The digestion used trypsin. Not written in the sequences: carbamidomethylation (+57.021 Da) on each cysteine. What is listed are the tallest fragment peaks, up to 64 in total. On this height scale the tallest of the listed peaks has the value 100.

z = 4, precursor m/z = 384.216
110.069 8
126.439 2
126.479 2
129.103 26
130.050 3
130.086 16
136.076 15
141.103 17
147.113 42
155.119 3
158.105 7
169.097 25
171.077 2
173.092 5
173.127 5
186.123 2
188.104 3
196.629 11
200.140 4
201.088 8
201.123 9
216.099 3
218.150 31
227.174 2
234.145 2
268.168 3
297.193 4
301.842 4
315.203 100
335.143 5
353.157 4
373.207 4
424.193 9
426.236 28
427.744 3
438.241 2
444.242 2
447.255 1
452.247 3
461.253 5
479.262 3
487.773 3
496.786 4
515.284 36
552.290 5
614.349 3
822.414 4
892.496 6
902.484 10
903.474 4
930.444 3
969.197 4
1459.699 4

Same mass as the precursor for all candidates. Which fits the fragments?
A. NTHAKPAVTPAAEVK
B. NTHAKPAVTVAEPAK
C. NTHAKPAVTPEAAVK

Option B. b and y ions matched in the spectrum: 6 for A, 11 for B and 6 for C.

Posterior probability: 99%
Fragment annotation: 315.20 y3, 147.11 y1, 515.28 y5, 218.15 y2, 426.24 y4-H2O, 129.10 y1-H2O, 169.10 internal-PA, 141.10 internal-PA-CO, 130.09 y1-NH3, 902.48 b9-H2O, 424.19 b4, 201.12 y2-NH3, 110.07 imm H, 201.09 internal-AE, 158.11 y3²⁺, 173.09 internal-AE-CO, 552.29 b5, 335.14 b3-H2O, 200.14 y2-H2O, 353.16 b3, 903.47 b9-NH3, 297.19 y3-H2O, 268.17 internal-PAV, 614.35 y6, 216.10 b2, 188.10 a2, 444.24 y4